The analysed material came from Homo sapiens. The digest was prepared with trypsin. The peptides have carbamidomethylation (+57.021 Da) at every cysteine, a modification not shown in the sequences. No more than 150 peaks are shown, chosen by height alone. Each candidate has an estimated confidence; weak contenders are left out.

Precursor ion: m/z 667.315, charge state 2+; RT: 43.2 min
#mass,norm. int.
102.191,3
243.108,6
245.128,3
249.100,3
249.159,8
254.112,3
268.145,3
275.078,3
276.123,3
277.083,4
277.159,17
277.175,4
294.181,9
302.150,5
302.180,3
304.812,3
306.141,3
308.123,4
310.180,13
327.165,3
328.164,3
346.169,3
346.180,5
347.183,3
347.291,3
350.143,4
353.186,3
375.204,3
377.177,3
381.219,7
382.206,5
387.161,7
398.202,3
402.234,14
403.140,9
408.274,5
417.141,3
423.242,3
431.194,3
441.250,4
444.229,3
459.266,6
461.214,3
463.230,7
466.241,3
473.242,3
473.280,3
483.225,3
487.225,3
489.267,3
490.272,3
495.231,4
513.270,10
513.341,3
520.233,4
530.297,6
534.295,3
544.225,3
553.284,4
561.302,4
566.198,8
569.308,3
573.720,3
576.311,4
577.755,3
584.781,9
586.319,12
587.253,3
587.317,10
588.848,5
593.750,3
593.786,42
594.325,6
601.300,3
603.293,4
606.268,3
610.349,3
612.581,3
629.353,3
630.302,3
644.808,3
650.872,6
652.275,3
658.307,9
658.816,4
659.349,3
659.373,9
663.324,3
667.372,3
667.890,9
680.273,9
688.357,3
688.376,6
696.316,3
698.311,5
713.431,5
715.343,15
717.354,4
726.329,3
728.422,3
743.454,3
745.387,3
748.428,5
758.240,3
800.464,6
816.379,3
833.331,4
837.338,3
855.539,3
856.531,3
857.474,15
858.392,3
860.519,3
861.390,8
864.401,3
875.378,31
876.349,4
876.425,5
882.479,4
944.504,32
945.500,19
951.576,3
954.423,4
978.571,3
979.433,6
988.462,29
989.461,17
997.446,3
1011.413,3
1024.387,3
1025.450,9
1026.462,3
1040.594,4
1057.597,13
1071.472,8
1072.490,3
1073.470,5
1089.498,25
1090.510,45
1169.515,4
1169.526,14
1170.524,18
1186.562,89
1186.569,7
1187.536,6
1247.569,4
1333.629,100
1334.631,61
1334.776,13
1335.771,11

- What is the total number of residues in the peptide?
  Residues: 10.

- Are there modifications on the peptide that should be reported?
  The answer is no.

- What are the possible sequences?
  - FPTLCNQYYK	almost certain, 99%

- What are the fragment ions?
  310.180,y2
473.242,y3
601.300,y4
715.343,y5
875.378,y6
988.462,y7
1089.498,y8
1186.562,y9
593.786,y9++
245.128,b2
346.180,b3
459.266,b4
861.390,b7
1187.536,b9
698.311,y5-NH3
1072.490,y8-NH3
1169.526,y9-NH3
584.781,y9-H2O++
328.164,b3-H2O
441.250,b4-H2O
1169.515,b9-H2O
658.307,parent-H2O++
1333.629,parent
403.140,int(CNQ)
989.461,y7 isotope
1170.524,y9-NH3 isotope
1334.631,parent isotope

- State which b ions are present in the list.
  b2, b3, b4, b7 and b9.

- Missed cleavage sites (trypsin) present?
  No site was missed.